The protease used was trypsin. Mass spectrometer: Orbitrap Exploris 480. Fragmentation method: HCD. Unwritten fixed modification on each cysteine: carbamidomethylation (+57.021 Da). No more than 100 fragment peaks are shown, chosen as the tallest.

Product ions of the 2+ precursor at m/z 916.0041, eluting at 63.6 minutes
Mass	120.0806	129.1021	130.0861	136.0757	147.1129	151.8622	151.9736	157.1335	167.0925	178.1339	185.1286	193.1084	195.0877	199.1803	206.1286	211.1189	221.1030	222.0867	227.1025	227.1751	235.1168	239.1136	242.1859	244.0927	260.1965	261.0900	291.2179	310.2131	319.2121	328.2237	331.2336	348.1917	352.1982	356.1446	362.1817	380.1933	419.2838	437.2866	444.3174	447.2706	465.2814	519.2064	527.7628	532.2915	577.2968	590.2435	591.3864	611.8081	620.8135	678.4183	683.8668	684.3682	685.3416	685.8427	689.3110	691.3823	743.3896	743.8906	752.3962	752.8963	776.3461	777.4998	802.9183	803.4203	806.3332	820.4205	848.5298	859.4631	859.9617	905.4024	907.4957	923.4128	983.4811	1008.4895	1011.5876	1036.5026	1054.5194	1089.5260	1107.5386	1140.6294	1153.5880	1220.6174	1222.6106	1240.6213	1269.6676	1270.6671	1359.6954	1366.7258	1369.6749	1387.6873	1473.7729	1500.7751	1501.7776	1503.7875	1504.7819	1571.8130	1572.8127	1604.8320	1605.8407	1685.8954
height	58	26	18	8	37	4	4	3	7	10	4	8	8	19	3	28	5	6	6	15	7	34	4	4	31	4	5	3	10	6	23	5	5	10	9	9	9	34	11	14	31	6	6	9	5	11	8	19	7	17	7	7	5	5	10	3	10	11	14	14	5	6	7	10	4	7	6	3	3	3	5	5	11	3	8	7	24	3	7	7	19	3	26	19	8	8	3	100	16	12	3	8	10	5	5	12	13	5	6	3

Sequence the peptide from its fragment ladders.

Given a precursor m/z of 916.0041 and a charge of 2+, the neutral mass equals 1829.994 Da.

y ladder from the C-terminus, baseline water + proton = 19.018:
y1 147.1129: +128.0951 = K
y2 260.1965: +113.0836 = L/I
y3 331.2336: +71.0371 = A
y4 444.3174: +113.0838 = L/I
y5 591.3864: +147.0690 = F
y6 678.4183: +87.0319 = S
y8 848.5298: +170.1115 = a gap that could be A + V, or G + L/I
y9 1011.5876: +163.0578 = Y
y10 1140.6294: +129.0418 = E
y11 1269.6676: +129.0382 = E
y12 1366.7258: +97.0582 = P
y13 1503.7875: +137.0617 = H
y14 1604.8320: +101.0445 = T
Going from the last y ion to the whole peptide (MH+): 226.17 = maybe L/I + L/I

Beginning at a proton (1.007), read the b ions from the N-terminus:
b2 227.1751: +226.1678 = maybe L/I + L/I
b3 328.2237: +101.0486 = T
b4 465.2814: +137.0577 = H
b6 691.3823: +226.1009 = a gap that could be E + P
b7 820.4205: +129.0382 = E
b8 983.4811: +163.0606 = Y
b9 1054.5194: +71.0383 = A
b10 1153.5880: +99.0686 = V
b11 1240.6213: +87.0333 = S
b12 1387.6873: +147.0660 = F
b13 1500.7751: +113.0878 = L/I
b14 1571.8130: +71.0379 = A
The last b ion falls 241.18 short of MH+ minus water, which corresponds to a gap that could be K + L/I

Result: [226.1678 Da]THPEEYAVSFLALK, incomplete where a mass is shown. L is written for L/I.

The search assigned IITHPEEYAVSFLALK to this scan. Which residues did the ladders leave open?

II weighs 226.168, for the gap of 226.1678.
Calculated mass 1829.993 Da; observed 1829.994 Da.

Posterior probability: 99%
Explained peaks: 147.11 -> y1 | 260.20 -> y2 | 331.23 -> y3 | 444.32 -> y4 | 591.39 -> y5 | 678.42 -> y6 | 848.53 -> y8 | 1011.59 -> y9 | 1140.63 -> y10 | 1269.67 -> y11 | 1366.73 -> y12 | 683.87 -> y12²⁺ | 1503.79 -> y13 | 752.40 -> y13²⁺ | 1604.83 -> y14 | 802.92 -> y14²⁺ | 859.46 -> y15²⁺ | 227.18 -> b2 | 328.22 -> b3 | 465.28 -> b4 | 691.38 -> b6 | 820.42 -> b7 | 983.48 -> b8 | 1054.52 -> b9 | 527.76 -> b9²⁺ | 1153.59 -> b10 | 577.30 -> b10²⁺ | 1240.62 -> b11 | 620.81 -> b11²⁺ | 1387.69 -> b12 | 1500.78 -> b13 | 1571.81 -> b14 | 129.10 -> y1-H2O | 130.09 -> y1-NH3 | 242.19 -> y2-H2O | 743.39 -> y13-H2O²⁺ | 310.21 -> b3-H2O | 447.27 -> b4-H2O | 1036.50 -> b9-H2O | 1222.61 -> b11-H2O | 611.81 -> b11-H2O²⁺ | 1369.67 -> b12-H2O | 685.34 -> b12-H2O²⁺ | 199.18 -> a2 | 437.29 -> a4 | 1359.70 -> a12 | 907.50 -> precursor-NH3²⁺ | 157.13 -> LA-CO internal | 185.13 -> LA internal | 211.12 -> TH-CO internal | 221.10 -> TH-H2O internal | 227.10 -> PE internal | 235.12 -> HP internal | 239.11 -> TH internal | 348.19 -> SFL internal | 352.20 -> ITH internal | 356.14 -> PEE internal | 519.21 -> PEEY internal | 590.24 -> PEEYA internal | 689.31 -> PEEYAV internal | 120.08 -> imm. F | 136.08 -> imm. Y | 684.37 -> y12²⁺ 13C | 685.84 -> b12-H2O²⁺ 13C | 743.89 -> y13-H2O²⁺ 13C | 752.90 -> y13²⁺ 13C | 803.42 -> y14²⁺ 13C | 859.96 -> y15²⁺ 13C | 1270.67 -> y11 13C | 1501.78 -> b13 13C | 1504.78 -> y13 13C | 1572.81 -> b14 13C | 1605.84 -> y14 13C